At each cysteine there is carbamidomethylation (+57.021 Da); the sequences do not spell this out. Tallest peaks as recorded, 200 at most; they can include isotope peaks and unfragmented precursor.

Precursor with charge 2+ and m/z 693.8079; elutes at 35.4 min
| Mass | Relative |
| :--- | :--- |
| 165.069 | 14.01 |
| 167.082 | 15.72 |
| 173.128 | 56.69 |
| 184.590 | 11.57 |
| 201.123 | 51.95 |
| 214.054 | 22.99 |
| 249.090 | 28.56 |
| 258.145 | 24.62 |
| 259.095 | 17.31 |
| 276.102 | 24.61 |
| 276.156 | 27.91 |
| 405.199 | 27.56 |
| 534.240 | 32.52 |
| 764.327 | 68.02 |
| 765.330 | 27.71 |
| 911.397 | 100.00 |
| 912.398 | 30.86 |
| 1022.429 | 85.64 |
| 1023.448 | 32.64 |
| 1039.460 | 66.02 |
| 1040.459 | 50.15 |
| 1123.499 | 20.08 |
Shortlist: {"VTM(+15.99)QFTEEEEK": "99%"}
PTMs: oxidation on M3 | Share of listed intensity explained: 86% | Backbone bonds with an ion: 7 of 10 | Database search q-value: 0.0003 | Residues the ladder does not order: V1-T2, T6-E7, E10-K11
Peak assignments:
m/z 276.156: y2
m/z 405.199: y3
m/z 534.240: y4
m/z 764.327: y6
m/z 911.397: y7
m/z 1039.460: y8
m/z 201.123: b2
m/z 258.145: y2-H2O
m/z 1022.429: y8-NH3
m/z 173.128: a2
m/z 249.090: internal-TM(+15.99)
m/z 259.095: internal-EE
m/z 276.102: internal-M(+15.99)Q
m/z 765.330: y6 iso1
m/z 912.398: y7 iso1
m/z 1040.459: y8 iso1

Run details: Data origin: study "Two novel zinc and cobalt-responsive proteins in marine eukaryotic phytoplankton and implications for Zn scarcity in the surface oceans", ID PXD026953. Sample conditions: organism: Thalassiosira pseudonana; strain: CCMP1335; material: whole cells; treatment: cobalt added (no zinc); time: log phase; medium: EDTA-buffered trace metal seawater medium. Digested with trypsin. Measured on Q Exactive.